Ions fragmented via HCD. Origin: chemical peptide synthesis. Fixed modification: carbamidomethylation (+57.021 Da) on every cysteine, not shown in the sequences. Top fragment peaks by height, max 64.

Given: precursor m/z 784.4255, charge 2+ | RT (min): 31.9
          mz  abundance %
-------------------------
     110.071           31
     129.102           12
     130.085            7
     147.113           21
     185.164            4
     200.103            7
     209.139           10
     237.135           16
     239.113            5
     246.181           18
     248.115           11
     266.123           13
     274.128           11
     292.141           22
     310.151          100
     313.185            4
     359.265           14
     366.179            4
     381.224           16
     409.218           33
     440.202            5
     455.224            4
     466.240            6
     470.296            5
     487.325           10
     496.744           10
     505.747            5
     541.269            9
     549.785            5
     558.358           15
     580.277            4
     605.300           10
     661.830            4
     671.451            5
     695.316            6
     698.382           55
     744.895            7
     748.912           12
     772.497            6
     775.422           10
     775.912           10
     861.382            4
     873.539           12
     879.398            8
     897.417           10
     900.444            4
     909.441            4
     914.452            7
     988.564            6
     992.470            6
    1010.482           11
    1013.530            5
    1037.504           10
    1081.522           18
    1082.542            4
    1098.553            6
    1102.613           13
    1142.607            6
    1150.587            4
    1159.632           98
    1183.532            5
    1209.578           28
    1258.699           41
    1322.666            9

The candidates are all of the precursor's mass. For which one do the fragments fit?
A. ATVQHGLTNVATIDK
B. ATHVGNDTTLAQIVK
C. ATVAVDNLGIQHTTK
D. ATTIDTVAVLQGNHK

Final answer: B, ATHVGNDTTLAQIVK. b and y ions matched to peaks: 3 for A, 28 for B, 3 for C and 3 for D.

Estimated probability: 0.99
Matched peaks: 110.071 -> Imm-H, 129.102 -> y1-H2O, 130.085 -> y1-NH3, 147.113 -> y1, 200.103 -> int. AQ, 209.139 -> int. HV-CO, 237.135 -> int. HV, 239.113 -> int. TH, 246.181 -> y2, 292.141 -> b3-H2O, 310.151 -> b3, 313.185 -> int. LAQ, 359.265 -> y3, 381.224 -> a4, 409.218 -> b4, 440.202 -> b9-H2O²⁺, 466.240 -> b5, 470.296 -> y4-NH3, 487.325 -> y4, 496.744 -> b10-H2O²⁺, 505.747 -> b10²⁺, 541.269 -> b11²⁺, 558.358 -> y5, 580.277 -> b6, 605.300 -> b12²⁺, 661.830 -> b13²⁺, 671.451 -> y6, 695.316 -> b7, 698.382 -> y13²⁺, 748.912 -> y14²⁺, 772.497 -> y7, 775.422 -> parent-H2O²⁺, 775.912 -> parent-NH3²⁺, 873.539 -> y8, 879.398 -> b9-H2O, 897.417 -> b9, 988.564 -> y9, 992.470 -> b10-H2O, 1010.482 -> b10, 1081.522 -> b11, 1102.613 -> y10, 1142.607 -> y11-NH3, 1159.632 -> y11, 1209.578 -> b12, 1258.699 -> y12, 1322.666 -> b13